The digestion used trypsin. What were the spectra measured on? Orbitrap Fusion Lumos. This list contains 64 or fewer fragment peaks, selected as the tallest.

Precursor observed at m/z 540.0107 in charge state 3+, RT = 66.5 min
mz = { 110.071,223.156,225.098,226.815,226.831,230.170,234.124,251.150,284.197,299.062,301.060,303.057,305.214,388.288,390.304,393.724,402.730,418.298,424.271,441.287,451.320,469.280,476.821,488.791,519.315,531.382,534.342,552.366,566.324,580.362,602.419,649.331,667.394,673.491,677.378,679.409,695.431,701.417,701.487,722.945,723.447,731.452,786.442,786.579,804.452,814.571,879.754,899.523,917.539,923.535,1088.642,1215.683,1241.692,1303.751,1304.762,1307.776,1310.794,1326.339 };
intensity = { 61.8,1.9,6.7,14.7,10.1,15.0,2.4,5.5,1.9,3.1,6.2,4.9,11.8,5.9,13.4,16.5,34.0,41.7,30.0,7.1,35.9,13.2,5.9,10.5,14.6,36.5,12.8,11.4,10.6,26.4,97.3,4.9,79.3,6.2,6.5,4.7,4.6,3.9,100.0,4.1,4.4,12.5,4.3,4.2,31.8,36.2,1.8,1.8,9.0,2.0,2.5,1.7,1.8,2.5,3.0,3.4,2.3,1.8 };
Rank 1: (+304.21)-IIAVIHSEK(+304.21)
Probability correct: 99%
PTMs: a TMTpro tag on the N-terminus and a TMTpro tag on K9; Molecular formula: C62[13C]14H130N14[15N]4O19; Monoisotopic mass: 1617.0111 Da; Precursor mass error: -0.5 ppm; Explained intensity: 73%; Bond coverage: 8 of 8; Precursor neutral mass: 1617.010 Da
Ion assignments: Imm-H at 110.07, int(IH-CO) at 223.16, int(HS) at 225.10, int(IH) at 251.15, int(IAV) at 284.20, cleaved tag at 305.21, a1+ at 390.30, y4-H2O++ at 393.72, y4++ at 402.73, b1+ at 418.30, y1+ at 451.32, b2+ at 531.38, y2+ at 580.36, b3+ at 602.42, y3+ at 667.39, a4+ at 673.49, b4+ at 701.49, y4-H2O+ at 786.44, a5+ at 786.58, y4+ at 804.45, b5+ at 814.57, y5-H2O+ at 899.52, y5+ at 917.54